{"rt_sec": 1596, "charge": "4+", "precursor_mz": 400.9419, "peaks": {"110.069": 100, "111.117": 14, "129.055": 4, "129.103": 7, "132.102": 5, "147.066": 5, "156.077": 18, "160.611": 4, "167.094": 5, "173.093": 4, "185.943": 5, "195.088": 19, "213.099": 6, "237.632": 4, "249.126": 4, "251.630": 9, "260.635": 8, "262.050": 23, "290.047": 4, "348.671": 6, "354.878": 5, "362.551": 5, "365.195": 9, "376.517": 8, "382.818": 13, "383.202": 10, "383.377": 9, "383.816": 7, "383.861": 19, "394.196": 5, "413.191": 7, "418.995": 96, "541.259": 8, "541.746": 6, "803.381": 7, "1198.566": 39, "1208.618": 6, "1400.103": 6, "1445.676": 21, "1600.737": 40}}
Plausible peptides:
1. HGLGHGHEQQHGLGH	99%
Modified residues: none
Elemental formula: C67H97N27O20
Precursor mass error: -1.1 ppm
Cleavages seen: 9 of 14
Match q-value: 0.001
Protein: Kininogen-1 (KNG1, P01042)
Location: 459-473
Species: Homo sapiens
Neutral mass: 1599.738 Da
Interpreted peaks: 110.069 is H immonium; 156.077 is y1; 167.094 is a2; 195.088 is b2; 213.099 is y2; 251.630 is b5++; 260.635 is y5++; 348.671 is b7++; 365.195 is b4; 383.202 is y4; 413.191 is b8++; 541.259 is b10++; 541.746 is y10-NH3++; 1445.676 is b14

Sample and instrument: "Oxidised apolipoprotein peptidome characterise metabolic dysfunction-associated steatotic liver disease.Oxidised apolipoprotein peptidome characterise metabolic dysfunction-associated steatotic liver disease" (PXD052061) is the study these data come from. Sampled organism(s): Homo sapiens. Recorded for this sample: material: serum. The experiment did not involve protease digestion of the sample. Instrument of acquisition: Q Exactive.